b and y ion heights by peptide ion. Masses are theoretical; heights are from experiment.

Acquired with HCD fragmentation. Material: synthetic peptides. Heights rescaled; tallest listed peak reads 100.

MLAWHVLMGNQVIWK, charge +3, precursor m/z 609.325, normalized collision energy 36
{147.113, 94} y1;{245.132, 45} b2;{316.169, 17} b3;
{333.192, 100} y2;{446.276, 34} y3;{545.345, 31} y4;
{639.307, 17} b5;{738.376, 32} b6;{844.468, 43} y7;
{851.460, 30} b7;{975.508, 46} y8;{1088.592, 50} y9

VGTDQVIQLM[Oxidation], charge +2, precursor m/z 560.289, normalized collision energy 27
{166.053, 100} y1;{279.137, 37} y2;{407.196, 11} y3;
{501.230, 10} b5;{520.280, 8} y4;{600.299, 10} b6;
{713.383, 14} b7;{747.407, 3} y6;{841.441, 11} b8;
{954.525, 23} b9

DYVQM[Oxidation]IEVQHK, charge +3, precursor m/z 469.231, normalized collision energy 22
{147.113, 3} y1;{279.098, 21} b2;{284.172, 1} y2;
{378.166, 2} b3;{412.230, 2} y3;{450.734, 5} y7++;
{511.299, 4} y4;{514.763, 25} y8++;{564.298, 100} y9++;
{640.341, 5} y5;{645.829, 4} y10++;{900.461, 4} y7

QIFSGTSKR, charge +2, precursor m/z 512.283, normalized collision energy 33
{175.119, 70} y1;{242.150, 10} b2;{303.214, 3} y2;
{318.177, 13} y6++;{389.218, 3} b3;{390.246, 6} y3;
{391.711, 17} y7++;{491.294, 7} y4;{548.315, 30} y5;
{635.347, 56} y6;{782.416, 100} y7

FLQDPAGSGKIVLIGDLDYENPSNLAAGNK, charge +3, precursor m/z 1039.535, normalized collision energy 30
{147.113, 27} y1;{261.156, 39} y2;{261.160, 39} b2;
{318.177, 41} y3;{389.214, 61} y4;{389.218, 61} b3;
{460.251, 43} y5;{504.245, 31} b4;{573.336, 13} y6;
{687.378, 15} y7;{729.357, 14} b7;{816.389, 20} b8;
{871.463, 100} y9;{985.506, 40} y10;{1114.549, 45} y11;
{1213.658, 30} b12;{1272.635, 18} b24++;{1277.612, 35} y12;
{1392.639, 25} y13

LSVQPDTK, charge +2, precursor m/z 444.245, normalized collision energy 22
{147.113, 3} y1;{201.123, 56} b2;{248.160, 37} y2;
{294.653, 1} y5++;{300.192, 6} b3;{344.187, 40} y6++;
{363.187, 2} y3;{387.703, 6} y7++;{428.250, 22} b4;
{460.240, 91} y4;{588.299, 40} y5;{640.330, 10} b6;
{687.367, 100} y6;{741.378, 1} b7;{774.399, 95} y7

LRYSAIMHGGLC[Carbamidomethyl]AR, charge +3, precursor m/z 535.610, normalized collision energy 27
{175.119, 7} y1;{246.156, 2} y2;{270.192, 2} b2;
{352.708, 2} b6++;{385.690, 64} y7++;{406.187, 3} y3;
{418.228, 3} b7++;{451.210, 15} y8++;{486.758, 31} b8++;
{515.269, 20} b9++;{519.271, 4} y4;{520.288, 3} b4;
{543.779, 6} b10++;{576.292, 20} y5;{591.325, 17} b5;
{600.321, 5} b11++;{633.314, 100} y6;{668.318, 11} y12++;
{680.337, 4} b12++;{704.409, 37} b6;{715.855, 3} b13++;
{770.373, 29} y7;{835.449, 65} b7;{901.413, 6} y8

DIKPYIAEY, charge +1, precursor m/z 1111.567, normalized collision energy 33
{182.081, 13} y1;{229.118, 30} b2;{382.161, 16} y3;
{454.266, 42} b4;{495.245, 21} y4;{730.413, 49} b6;
{755.361, 100} y6;{883.456, 39} y7;{930.493, 19} b8

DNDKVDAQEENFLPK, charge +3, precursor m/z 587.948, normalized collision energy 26
{147.113, 9} y1;{230.077, 14} b2;{244.166, 100} y2;
{309.684, 1} y5++;{344.151, 4} b6++;{345.104, 5} b3;
{357.250, 17} y3;{374.205, 1} y6++;{379.669, 14} b7++;
{438.727, 2} y7++;{443.699, 8} b8++;{473.199, 5} b4;
{502.756, 4} y8++;{504.318, 9} y4;{508.220, 5} b9++;
{538.275, 1} y9++;{572.267, 14} b5;{572.741, 2} b10++;
{618.361, 24} y5;{629.763, 6} b11++;{687.294, 29} b6;
{703.297, 22} b12++;{709.370, 4} y12++;{747.404, 51} y6;
{758.332, 38} b7;{766.883, 20} y13++;{823.905, 2} y14++;
{876.446, 70} y7;{886.390, 14} b8;{1004.505, 5} y8;
{1015.433, 6} b9;{1075.542, 1} y9;{1144.475, 2} b10;
{1190.569, 2} y10;{1258.518, 5} b11;{1289.637, 2} y11;
{1405.587, 3} b12

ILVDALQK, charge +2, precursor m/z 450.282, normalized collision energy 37
{147.113, 24} y1;{227.175, 95} b2;{275.171, 100} y2;
{326.244, 1} b3;{337.198, 1} y6++;{388.255, 46} y3;
{393.740, 1} y7++;{441.271, 2} b4;{459.293, 66} y4;
{512.308, 8} b5;{574.320, 51} y5;{673.388, 71} y6;
{786.472, 24} y7

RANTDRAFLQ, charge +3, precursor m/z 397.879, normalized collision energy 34
{147.076, 58} y1;{228.146, 5} b2;{260.160, 3} y2;
{279.635, 1} b5++;{342.188, 5} b3;{357.686, 100} b6++;
{393.204, 70} b7++;{443.236, 3} b4;{466.738, 95} b8++;
{478.266, 1} y4;{523.281, 11} b9++;{558.263, 20} b5;
{634.367, 1} y5;{714.364, 1} b6;{749.394, 1} y6;
{785.401, 2} b7;{932.470, 3} b8

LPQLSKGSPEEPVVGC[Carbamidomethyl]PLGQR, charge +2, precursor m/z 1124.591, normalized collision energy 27
{175.119, 22} y1;{211.144, 9} b2;{339.203, 33} b3;
{360.199, 14} y3;{452.287, 39} b4;{539.319, 28} b5;
{570.336, 33} y5;{667.414, 79} b6;{724.435, 28} b7;
{730.366, 8} y6;{787.388, 55} y7;{811.467, 86} b8;
{855.436, 23} y16++;{886.456, 23} y8;{898.952, 16} y17++;
{955.494, 20} y18++;{1019.523, 27} y19++;{1037.563, 18} b10;
{1068.049, 55} y20++;{1082.578, 88} y10;{1166.605, 52} b11;
{1211.620, 25} y11;{1263.658, 4} b12;{1340.663, 5} y12;
{1362.726, 10} b13;{1437.715, 100} y13;{1461.795, 19} b14;
{1524.748, 23} y14;{1581.769, 80} y15;{1678.847, 13} b16;
{1709.864, 20} y16;{1888.984, 4} b18;{1909.980, 7} y18

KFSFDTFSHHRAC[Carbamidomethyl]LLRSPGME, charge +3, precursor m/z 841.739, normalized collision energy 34
{148.060, 19} y1;{276.171, 15} b2;{279.101, 5} y2;
{363.203, 7} b3;{433.175, 23} y4;{510.271, 5} b4;
{520.207, 8} y5;{625.298, 6} b5;{645.326, 10} y11++;
{676.308, 6} y6;{713.856, 15} y12++;{782.385, 10} y13++;
{825.901, 19} y14++;{899.435, 18} y15++;{949.959, 80} y16++;
{1007.473, 43} y17++;{1081.007, 26} y18++;{1124.523, 100} y19++;
{1133.544, 19} y10;{1198.057, 46} y20++